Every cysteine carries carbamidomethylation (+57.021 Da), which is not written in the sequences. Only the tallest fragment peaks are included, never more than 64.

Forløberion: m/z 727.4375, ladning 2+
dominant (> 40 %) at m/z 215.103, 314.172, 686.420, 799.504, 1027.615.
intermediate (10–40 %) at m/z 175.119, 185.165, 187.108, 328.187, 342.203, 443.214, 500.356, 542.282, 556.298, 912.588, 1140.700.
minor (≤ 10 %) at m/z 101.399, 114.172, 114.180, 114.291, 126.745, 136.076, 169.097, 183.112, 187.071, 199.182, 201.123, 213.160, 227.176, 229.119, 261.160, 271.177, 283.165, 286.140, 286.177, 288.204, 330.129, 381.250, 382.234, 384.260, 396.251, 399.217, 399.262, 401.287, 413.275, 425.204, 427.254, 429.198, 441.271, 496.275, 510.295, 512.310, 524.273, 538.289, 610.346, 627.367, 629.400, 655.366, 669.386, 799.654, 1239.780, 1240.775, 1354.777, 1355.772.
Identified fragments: 175.119 y1 | 288.204 y2 | 401.287 y3 | 500.356 y4 | 629.400 y5 | 686.420 y6 | 799.504 y7 | 912.588 y8 | 1027.615 y9 | 1140.700 y10 | 215.103 b2 | 314.172 b3 | 427.254 b4 | 542.282 b5 | 655.366 b6 | 271.177 y2-NH3 | 384.260 y3-NH3 | 524.273 b5-H2O | 187.108 a2 | 286.177 a3 | 399.262 a4 | 627.367 a6 | 185.165 int(VL-CO) | 187.071 int(GE) | 199.182 int(LI-CO) | 201.123 int(LD-CO) | 213.160 int(VL) | 227.176 int(LI) | 229.119 int(LD) | 286.140 int(GEV) | 328.187 int(DVL) | 342.203 int(LDL) | 441.271 int(VLDL) | 443.214 int(DVLD)
Peptide matches:
* VDVLDLIGEVLLR | secure, 99%
Elemental formula: C66H116N16O20
Monoisotopic mass: 1452.8552 Da
Backbone bonds with an ion: 11 of 12
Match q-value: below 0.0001
Observed mass: 1452.860 Da

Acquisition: Peptides were generated by digestion with trypsin. Fragmentation = HCD.